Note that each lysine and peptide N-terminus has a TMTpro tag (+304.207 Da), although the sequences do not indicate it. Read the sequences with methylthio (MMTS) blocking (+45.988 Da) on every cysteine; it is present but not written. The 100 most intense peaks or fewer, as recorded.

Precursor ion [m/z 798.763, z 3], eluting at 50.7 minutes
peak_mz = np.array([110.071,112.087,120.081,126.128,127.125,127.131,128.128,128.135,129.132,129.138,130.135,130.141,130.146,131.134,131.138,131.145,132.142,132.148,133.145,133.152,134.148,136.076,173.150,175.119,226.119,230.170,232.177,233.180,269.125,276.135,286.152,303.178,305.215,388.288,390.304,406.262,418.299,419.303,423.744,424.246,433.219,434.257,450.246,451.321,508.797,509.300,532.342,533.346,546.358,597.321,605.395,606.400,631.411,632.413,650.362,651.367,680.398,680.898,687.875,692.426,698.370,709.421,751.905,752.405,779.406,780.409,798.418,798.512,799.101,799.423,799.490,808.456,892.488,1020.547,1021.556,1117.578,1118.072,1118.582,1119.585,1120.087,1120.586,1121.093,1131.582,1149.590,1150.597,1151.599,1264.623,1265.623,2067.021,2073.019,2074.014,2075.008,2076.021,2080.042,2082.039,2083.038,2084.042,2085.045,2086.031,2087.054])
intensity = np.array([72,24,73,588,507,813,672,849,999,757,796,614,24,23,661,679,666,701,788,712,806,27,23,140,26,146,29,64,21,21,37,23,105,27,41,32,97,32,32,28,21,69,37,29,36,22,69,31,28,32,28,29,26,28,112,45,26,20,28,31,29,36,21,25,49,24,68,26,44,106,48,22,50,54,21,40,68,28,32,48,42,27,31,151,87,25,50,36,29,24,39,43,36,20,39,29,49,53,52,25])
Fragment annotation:
* 112.087 = Imm-R-NH3
* 120.081 = Imm-F
* 126.128 = reporter
* 127.125 = reporter
* 127.131 = reporter
* 128.128 = reporter
* 128.135 = reporter
* 129.132 = reporter
* 129.138 = reporter
* 130.135 = reporter
* 130.141 = reporter
* 130.146 = reporter
* 131.134 = reporter
* 131.138 = reporter
* 131.145 = reporter
* 132.142 = reporter
* 132.148 = reporter
* 133.145 = reporter
* 133.152 = reporter
* 134.148 = reporter
* 136.076 = Imm-Y
* 175.119 = y1
* 286.152 = y2-NH3
* 303.178 = y2
* 305.215 = whole tag
* 406.262 = a1
* 433.219 = y3-NH3
* 434.257 = b1
* 450.246 = y3
* 597.321 = b2
* 650.362 = y5
* 651.367 = y5 13C
* 687.875 = b6 2+
* 698.370 = b3
* 751.905 = b7 2+
* 752.405 = b7 2+ 13C
* 779.406 = y6
* 780.409 = y6 13C
* 892.488 = y7
* 1020.547 = y8
* 1021.556 = y8 13C
* 1131.582 = y9-H2O
* 1149.590 = y9
* 1150.597 = y9 13C
* 1151.599 = y9 13C2
* 1264.623 = y10
* 1265.623 = y10 13C
Best hit: EYTKDEQLESLFQR - confident
Modified residues: only the fixed ones | Backbone bonds with an ion: 12 of 13 | Protein match: Eukaryotic translation initiation factor 2 subunit 1 (EIF2S1, P05198) | Residues: 120-133 | Peptide ends: one end was not made by the enzyme | Order taken from the database: S10-L11

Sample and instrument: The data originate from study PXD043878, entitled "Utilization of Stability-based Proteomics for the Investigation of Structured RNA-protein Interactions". The material is from Homo sapiens. The sample: strain: LNCaP; material: nuclear lysate. The digest was prepared with trypsin. Peptides were fragmented with HCD and the spectra were recorded on Orbitrap Exploris 480.